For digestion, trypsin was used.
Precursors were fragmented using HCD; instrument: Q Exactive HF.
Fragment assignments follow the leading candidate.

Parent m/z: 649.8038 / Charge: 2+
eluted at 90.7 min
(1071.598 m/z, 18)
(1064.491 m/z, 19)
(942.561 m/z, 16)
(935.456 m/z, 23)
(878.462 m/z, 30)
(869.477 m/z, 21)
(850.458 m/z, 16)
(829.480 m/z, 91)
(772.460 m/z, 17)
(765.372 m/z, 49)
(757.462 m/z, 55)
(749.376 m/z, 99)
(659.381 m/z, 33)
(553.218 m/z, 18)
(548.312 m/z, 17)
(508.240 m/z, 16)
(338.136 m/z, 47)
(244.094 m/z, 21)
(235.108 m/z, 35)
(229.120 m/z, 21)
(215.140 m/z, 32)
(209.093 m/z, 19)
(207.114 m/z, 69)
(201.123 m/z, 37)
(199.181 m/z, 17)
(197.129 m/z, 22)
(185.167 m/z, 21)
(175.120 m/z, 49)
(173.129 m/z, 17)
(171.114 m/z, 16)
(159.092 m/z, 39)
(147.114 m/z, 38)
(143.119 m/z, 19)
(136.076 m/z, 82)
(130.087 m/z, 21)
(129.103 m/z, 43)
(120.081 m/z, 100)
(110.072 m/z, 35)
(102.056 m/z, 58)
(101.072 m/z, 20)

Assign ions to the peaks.
175.120: y1 +R
749.376: y5
935.456: y6 +W
1064.491: y7 +E
235.108: b2 +SF
207.114: a2
101.072: imm(Q)
102.056: imm(E)
120.081: imm(F)
136.076: imm(Y)
159.092: imm(W)

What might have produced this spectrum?
- SFEWPWQYR 0.98

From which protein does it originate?
Vacuolar protein-sorting-associated protein 25 (VPS25, Q9BRG1), residues 4 to 12.

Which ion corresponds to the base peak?
mz=120.081; ion=imm(F); description=the immonium ion of phenylalanine